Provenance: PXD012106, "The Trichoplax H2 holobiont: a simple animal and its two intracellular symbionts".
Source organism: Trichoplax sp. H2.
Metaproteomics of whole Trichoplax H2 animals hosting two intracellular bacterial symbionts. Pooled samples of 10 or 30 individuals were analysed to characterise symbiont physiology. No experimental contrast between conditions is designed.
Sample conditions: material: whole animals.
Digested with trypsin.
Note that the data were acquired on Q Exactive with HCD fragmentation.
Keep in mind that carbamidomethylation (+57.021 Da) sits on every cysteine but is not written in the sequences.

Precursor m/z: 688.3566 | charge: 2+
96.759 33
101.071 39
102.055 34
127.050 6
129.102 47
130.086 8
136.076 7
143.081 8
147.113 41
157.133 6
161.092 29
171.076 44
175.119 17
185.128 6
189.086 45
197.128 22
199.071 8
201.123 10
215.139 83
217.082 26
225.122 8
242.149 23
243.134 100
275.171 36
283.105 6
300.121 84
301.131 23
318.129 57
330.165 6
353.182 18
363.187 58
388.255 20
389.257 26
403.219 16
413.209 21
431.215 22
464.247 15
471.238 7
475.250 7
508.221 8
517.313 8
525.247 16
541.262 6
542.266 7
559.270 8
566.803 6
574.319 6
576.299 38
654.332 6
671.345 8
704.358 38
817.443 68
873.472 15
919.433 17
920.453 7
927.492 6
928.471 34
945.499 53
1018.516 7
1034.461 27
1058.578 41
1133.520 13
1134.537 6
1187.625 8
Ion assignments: 147.113 -> y1 +K | 363.187 -> y3 +SE | 576.299 -> y5 +NV | 704.358 -> y6 +Q | 817.443 -> y7 +L | 945.499 -> y8 +Q | 1058.578 -> y9 +L | 1187.625 -> y10 +E | 189.086 -> b2 +TS | 318.129 -> b3 +E | 431.215 -> b4 +L | 559.270 -> b5 +Q | 129.102 -> y1-H2O | 130.086 -> y1-NH3 | 927.492 -> y8-H2O | 928.471 -> y8-NH3 | 464.247 -> y8-H2O++ | 171.076 -> b2-H2O | 300.121 -> b3-H2O | 413.209 -> b4-H2O | 541.262 -> b5-H2O | 161.092 -> a2 | 403.219 -> a4 | 199.071 -> SE-H2O internal | 215.139 -> EL-CO internal | 217.082 -> SE internal | 225.122 -> EL-H2O internal | 242.149 -> LQ internal | 243.134 -> EL internal | 330.165 -> SEL internal | 101.071 -> imm(Q) | 102.055 -> imm(E)
Proposed peptide: TSELQLQNVSEK - secure
Molecular formula: C57H98N16O23 | Theoretical neutral mass: 1374.6991 Da | Explained intensity: 73% | Backbone bonds with an ion: 8 of 11 | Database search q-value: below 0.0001 | Source protein: Choline kinase N-terminal domain-containing protein (TRIADDRAFT_51956, B3RLC3) | Order not shown by the fragments: T1-S2, N8-V9, S10-E11